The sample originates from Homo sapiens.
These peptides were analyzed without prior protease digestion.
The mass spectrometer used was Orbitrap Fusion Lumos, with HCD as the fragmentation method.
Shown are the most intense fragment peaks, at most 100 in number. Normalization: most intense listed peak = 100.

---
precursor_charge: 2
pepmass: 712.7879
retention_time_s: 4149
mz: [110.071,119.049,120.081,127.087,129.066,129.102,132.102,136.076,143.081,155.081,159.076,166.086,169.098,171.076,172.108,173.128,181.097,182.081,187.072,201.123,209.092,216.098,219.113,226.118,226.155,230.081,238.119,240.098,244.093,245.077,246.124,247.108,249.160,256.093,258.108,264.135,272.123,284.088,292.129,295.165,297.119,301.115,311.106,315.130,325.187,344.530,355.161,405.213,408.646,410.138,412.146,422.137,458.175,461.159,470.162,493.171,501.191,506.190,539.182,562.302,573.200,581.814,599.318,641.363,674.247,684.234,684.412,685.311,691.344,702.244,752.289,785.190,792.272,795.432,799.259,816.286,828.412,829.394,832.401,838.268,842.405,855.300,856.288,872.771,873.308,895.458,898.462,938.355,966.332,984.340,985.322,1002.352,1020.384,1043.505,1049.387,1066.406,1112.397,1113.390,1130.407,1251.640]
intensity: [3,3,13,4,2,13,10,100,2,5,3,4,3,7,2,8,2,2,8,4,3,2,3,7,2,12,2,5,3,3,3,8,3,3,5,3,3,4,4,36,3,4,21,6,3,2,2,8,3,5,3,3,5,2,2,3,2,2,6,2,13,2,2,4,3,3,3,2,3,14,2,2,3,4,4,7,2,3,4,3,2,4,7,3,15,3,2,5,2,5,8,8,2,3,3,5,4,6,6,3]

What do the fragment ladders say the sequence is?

Precursor neutral mass is 1423.561 Da (m/z 712.7879, charge state 2+).

b series, read from the N-terminus, beginning at a proton (1.007):
b2 311.106: +310.099 = possibly M(+15.99) + Y
b3 458.175: +147.069 = F
b4 573.200: +115.025 = D
b5 702.244: +129.044 = E
b6 816.286: +114.042 = N
b7 873.308: +57.022 = G
b8 1002.352: +129.044 = E
b9 1130.407: +128.055 = Q
Interval from the last b ion to the full peptide (MH+ less H2O): 276.15 = possibly L/I + Y

Result: {310.099}FDENGEQ{276.15}, incomplete where a mass is shown.

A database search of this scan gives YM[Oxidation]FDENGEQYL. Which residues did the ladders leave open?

The gap of 310.099 is YM[Oxidation], calculated 310.099.
The gap of 276.15 is YL, calculated 276.147.
Its calculated mass is 1423.560 Da, and the precursor gives 1423.561.

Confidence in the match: 99%
Peaks accounted for: imm Y 136.08 | y2 295.17 | b2 311.11 | b7 873.31 | b5 702.24 | imm F 120.08 | b4 573.20 | y1 132.10 | b8 1002.35 | b2-CH4SO 247.11 | y3-H2O 405.21 | internal-GE 187.07 | b8-NH3 985.32 | b7-NH3 856.29 | b6 816.29 | b9-NH3 1113.39 | b9 1130.41 | internal-M[Oxidation]FDE 539.18 | internal-GEQ 315.13 | internal-EQ-H2O 240.10 | b8-H2O 984.34 | b8-CH4SO 938.36 | internal-EQ 258.11 | b9-CH4SO 1066.41 | internal-M[Oxidation]FD 410.14 | b3 458.18 | internal-QY 292.13 | b6-NH3 799.26 | b9-H2O 1112.40 | b7-H2O 855.30 | internal-ENG 301.12 | internal-GEQ-H2O 297.12 | a5 674.25 | internal-QY-CO 264.14 | internal-GE-CO 159.08 | internal-DE 245.08 | b5-H2O 684.23 | internal-EN 244.09 | b6-CH4SO 752.29 | internal-FDEN 506.19 | internal-EN-CO 216.10